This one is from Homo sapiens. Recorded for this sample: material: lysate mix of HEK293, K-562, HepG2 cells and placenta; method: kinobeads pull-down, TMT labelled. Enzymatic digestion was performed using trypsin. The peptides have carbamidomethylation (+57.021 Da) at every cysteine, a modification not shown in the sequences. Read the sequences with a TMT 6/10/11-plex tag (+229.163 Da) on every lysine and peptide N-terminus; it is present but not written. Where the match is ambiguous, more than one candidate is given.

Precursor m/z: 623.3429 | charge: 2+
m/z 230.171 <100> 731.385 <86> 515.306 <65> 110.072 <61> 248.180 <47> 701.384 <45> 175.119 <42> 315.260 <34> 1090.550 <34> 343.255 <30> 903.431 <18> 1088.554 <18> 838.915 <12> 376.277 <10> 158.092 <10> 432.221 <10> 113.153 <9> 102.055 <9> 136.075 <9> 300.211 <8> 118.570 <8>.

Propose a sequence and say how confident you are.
{"IGDWLQER": "probable, 95%"}

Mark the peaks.
175.119 is y1, 432.221 is y3, 731.385 is y5, 903.431 is y7, 343.255 is b1, 515.306 is b3, 701.384 is b4, 158.092 is y1-NH3, 315.260 is a1, 102.055 is imm(E), 230.171 is cleaved tag